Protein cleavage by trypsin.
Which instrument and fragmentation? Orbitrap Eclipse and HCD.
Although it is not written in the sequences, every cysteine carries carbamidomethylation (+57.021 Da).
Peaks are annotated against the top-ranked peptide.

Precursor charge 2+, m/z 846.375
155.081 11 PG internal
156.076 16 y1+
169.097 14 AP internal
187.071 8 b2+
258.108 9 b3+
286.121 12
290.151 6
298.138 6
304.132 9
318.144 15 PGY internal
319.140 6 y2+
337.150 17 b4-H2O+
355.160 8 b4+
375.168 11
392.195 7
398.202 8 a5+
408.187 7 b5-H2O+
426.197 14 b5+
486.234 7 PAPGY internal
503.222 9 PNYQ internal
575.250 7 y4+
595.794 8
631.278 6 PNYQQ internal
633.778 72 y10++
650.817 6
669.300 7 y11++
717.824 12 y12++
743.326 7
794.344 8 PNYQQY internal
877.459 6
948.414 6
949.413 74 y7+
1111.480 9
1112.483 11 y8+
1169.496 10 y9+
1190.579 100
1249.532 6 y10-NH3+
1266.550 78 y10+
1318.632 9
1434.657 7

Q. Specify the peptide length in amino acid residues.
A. Its length is 15 residues.

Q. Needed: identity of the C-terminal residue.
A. Histidine, i.e. H.

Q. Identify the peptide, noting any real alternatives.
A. EGAPAPGYPNYQQYH - near certain
Looks chimeric with: MTAAQPSETTVGNMVR/2 at m/z 846.91, with b3+ 304.132, b4+ 375.168, y8+ 877.459, y11+ 1190.579, y12+ 1318.632